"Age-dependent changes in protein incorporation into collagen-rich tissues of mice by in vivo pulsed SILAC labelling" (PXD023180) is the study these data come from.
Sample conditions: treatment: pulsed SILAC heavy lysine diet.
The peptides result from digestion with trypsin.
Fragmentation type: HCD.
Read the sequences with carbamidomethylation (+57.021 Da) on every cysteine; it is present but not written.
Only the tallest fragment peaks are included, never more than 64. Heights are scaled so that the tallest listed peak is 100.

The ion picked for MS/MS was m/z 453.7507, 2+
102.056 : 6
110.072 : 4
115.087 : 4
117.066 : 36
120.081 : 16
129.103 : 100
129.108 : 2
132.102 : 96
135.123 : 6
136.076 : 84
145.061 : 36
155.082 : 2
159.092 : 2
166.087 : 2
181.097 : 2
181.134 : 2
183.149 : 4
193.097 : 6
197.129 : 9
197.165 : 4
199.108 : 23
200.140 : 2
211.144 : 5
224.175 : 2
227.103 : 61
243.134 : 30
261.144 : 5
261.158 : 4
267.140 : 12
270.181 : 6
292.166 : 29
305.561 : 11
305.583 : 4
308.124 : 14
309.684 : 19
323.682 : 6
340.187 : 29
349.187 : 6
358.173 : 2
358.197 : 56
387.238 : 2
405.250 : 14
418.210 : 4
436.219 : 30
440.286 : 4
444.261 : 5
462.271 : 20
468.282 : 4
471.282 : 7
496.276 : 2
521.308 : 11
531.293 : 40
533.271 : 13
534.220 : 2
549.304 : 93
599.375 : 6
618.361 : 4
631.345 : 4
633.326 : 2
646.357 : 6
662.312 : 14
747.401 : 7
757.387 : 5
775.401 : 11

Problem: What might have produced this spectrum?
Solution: SGYKIPEL - 99%

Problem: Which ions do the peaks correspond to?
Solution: 102.06 [imm E] | 117.07 [a2+] | 132.10 [y1+] | 136.08 [imm Y] | 145.06 [b2+] | 183.15 [IP-CO internal] | 199.11 [PE-CO internal] | 211.14 [IP internal] | 227.10 [PE internal] | 243.13 [y2-H2O+] | 261.14 [y2+] | 292.17 [YK internal] | 308.12 [b3+] | 323.68 [b6++] | 340.19 [y3-H2O+] | 349.19 [GYK internal] | 358.20 [y3+] | 405.25 [YKI internal] | 418.21 [b4-H2O+] | 436.22 [b4+] | 462.27 [GYKI internal] | 468.28 [KIPE internal] | 471.28 [y4+] | 521.31 [a5+] | 531.29 [b5-H2O+] | 549.30 [b5+] | 599.38 [y5+] | 618.36 [a6+] | 646.36 [b6+] | 747.40 [a7+] | 757.39 [b7-H2O+] | 775.40 [b7+]

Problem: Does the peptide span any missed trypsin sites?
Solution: 1 missed, following K4.